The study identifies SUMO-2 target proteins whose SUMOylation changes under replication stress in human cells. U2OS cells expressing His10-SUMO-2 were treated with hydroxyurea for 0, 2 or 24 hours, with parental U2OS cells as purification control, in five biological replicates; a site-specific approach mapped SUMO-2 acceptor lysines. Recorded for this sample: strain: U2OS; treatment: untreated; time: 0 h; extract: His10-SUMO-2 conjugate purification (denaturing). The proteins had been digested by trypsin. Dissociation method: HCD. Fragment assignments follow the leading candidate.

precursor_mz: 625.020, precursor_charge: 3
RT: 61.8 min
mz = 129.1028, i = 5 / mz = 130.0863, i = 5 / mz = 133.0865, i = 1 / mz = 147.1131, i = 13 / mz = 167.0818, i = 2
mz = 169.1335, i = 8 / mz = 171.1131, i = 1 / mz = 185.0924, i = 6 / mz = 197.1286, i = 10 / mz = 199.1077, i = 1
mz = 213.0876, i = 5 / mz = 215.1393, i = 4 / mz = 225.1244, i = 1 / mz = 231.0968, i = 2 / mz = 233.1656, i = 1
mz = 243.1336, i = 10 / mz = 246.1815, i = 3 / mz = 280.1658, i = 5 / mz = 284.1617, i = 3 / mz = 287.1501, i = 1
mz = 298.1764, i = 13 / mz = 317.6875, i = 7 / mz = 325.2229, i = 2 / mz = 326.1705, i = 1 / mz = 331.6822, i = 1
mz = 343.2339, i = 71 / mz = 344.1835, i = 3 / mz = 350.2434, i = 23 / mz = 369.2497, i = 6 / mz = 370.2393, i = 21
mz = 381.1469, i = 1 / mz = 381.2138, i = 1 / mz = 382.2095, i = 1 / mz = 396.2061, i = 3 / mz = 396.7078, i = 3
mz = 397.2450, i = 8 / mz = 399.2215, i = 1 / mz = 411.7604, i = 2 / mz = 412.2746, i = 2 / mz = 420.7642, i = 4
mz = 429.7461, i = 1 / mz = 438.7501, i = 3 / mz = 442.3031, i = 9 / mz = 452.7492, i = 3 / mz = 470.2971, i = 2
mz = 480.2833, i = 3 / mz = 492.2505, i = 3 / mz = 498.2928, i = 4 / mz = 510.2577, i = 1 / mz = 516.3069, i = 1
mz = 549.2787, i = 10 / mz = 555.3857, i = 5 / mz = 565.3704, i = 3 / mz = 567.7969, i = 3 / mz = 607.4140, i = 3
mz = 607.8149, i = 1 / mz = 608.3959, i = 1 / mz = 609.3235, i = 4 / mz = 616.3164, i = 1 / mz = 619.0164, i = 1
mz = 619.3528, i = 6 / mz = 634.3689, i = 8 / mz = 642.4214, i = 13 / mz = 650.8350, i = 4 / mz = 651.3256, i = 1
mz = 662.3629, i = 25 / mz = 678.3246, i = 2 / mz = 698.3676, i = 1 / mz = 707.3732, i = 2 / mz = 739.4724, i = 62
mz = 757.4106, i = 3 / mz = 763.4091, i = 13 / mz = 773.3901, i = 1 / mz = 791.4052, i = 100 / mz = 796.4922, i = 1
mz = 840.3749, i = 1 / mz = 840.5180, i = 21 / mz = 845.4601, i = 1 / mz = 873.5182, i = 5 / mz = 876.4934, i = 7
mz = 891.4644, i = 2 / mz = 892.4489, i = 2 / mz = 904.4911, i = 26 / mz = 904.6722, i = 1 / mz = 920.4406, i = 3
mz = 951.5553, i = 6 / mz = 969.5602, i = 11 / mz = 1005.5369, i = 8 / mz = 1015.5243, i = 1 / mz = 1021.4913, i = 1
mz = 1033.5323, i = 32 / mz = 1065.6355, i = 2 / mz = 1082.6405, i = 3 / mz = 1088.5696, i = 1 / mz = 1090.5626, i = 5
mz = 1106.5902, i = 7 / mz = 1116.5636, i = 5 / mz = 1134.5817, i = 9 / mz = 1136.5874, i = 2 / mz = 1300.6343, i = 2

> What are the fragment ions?
ion	m/z
y1	147.1131
y2	246.1815
y3	343.2339
y4	442.3031
y5	555.3857
y6	642.4214
y7	739.4724
y7++	370.2393
y8	840.5180
y8++	420.7642
y9	969.5602
y10	1082.6405
b5	549.2787
b6	662.3629
b6++	331.6822
b7	791.4052
b7++	396.2061
b8	904.4911
b8++	452.7492
b9	1033.5323
b10	1134.5817
b10++	567.7969
b11++	616.3164
y1-H2O	129.1028
y1-NH3	130.0863
y3-H2O	325.2229
y8-H2O++	411.7604
y9-H2O	951.5553
b2-NH3	287.1501
b7-H2O	773.3901
b9-H2O	1015.5243
b10-H2O	1116.5636
b12-H2O++	650.8350
b12-NH3++	651.3256
b13-H2O++	707.3732
a6	634.3689
a7	763.4091
a8	876.4934
a9	1005.5369
a10	1106.5902
p-H2O+++	619.0164
int. PS-H2O	167.0818
int. VP-CO	169.1335
int. GL	171.1131
int. PS	185.0924
int. VP	197.1286
int. TP	199.1077
int. ET-H2O	213.0876
int. LE-CO	215.1393
int. LE-H2O	225.1244
int. ET	231.0968
int. LE	243.1336
int. PSL-H2O	280.1658
int. PSL	298.1764
int. LET-H2O	326.1705
int. LET	344.1835
int. PSLV	397.2450
int. TPSL	399.2215

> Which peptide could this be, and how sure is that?
- FRSTGLELETPSLVPVK | 0.99